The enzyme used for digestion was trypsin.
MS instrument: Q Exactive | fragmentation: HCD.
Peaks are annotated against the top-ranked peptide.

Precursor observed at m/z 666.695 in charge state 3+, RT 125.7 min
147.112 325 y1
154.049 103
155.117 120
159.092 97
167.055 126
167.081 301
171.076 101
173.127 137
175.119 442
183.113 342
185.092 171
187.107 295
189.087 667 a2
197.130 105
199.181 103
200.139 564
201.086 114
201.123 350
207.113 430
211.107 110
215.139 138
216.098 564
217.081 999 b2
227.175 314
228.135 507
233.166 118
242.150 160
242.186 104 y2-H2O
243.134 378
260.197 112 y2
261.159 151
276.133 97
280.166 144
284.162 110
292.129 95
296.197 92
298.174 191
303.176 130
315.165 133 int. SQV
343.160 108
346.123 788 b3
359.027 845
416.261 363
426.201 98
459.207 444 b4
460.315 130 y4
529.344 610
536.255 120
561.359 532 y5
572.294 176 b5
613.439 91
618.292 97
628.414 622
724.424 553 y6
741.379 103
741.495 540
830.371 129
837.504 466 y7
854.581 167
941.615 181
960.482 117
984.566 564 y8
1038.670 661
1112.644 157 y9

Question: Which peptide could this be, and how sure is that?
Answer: SEELLSQVQFLYTSLLK
Certainty: confident, 99%

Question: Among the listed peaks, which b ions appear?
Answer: b2, b3, b4 and b5.

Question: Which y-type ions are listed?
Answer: y1, y2, y4, y5, y6, y7, y8 and y9.